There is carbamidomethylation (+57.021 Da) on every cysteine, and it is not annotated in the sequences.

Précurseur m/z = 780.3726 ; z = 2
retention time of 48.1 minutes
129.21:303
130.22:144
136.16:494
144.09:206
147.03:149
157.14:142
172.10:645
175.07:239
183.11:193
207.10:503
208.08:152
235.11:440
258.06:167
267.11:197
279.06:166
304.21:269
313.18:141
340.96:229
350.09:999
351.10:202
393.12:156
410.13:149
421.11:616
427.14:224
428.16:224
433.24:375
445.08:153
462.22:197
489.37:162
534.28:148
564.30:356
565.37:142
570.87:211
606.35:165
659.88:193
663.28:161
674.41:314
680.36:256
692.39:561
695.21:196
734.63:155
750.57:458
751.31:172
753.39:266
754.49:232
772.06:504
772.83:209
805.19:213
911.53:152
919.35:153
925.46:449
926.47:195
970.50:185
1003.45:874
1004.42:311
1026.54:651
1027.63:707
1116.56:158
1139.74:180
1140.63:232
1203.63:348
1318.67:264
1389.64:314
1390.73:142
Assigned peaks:
* 136.16 = Imm-Y
* 147.03 = y1
* 207.10 = a2
* 235.11 = b2
* 258.06 = y2-H2O
* 350.09 = b3
* 351.10 = b3 13C
* 393.12 = a4
* 421.11 = b4
* 462.22 = y3
* 534.28 = b5
* 663.28 = y11²⁺
* 674.41 = b7-H2O
* 692.39 = b7
* 753.39 = y5
* 925.46 = y7
* 926.47 = y7 13C
* 970.50 = b9
* 1026.54 = y8
Ranking:
- AYN(+0.98)AITGDYKWEK	0.99
Modifications: deamidation on N3 | Molecular formula: C72H102N16O23 | Theoretical neutral mass: 1558.7304 Da | Precursor error: +0.2 ppm | Intensity explained: 37% | Precursor neutral mass: 1558.731 Da | Order not fixed by the main ion series: A1-Y2, W11-E12

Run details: Species: Methylorubrum extorquens PA1. Proteolysis: trypsin. MS2 spectra: HCD, acquired on Orbitrap Fusion. Fragment m/z values are accurate only to about 0.5.